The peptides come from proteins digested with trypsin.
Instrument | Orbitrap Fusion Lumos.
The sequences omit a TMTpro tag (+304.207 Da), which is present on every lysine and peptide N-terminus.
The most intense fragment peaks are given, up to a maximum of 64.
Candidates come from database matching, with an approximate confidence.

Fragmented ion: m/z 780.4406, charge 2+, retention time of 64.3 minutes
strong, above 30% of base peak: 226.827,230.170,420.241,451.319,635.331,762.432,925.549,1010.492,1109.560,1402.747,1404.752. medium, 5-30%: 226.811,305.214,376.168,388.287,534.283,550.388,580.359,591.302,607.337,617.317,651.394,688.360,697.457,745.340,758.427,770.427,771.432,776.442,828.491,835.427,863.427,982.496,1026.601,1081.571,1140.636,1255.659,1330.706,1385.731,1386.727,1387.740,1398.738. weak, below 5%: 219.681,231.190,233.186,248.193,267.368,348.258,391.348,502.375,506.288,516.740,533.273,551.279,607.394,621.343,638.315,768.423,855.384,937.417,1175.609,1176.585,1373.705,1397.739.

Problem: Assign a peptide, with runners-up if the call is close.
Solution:
1. DNTPMFVK - 99%

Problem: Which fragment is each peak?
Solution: 305.214 whole tag; 376.168 internal-PMF; 420.241 b_1; 451.319 y_1; 506.288 a_2; 534.283 b_2; 550.388 y_2; 607.337 a_3; 617.317 b_3-H2O; 635.331 b_3; 697.457 y_3; 771.432 prec-H2O++; 828.491 y_4; 835.427 a_5; 863.427 b_5; 925.549 y_5; 982.496 a_6; 1010.492 b_6; 1026.601 y_6; 1081.571 a_7; 1109.560 b_7; 1140.636 y_7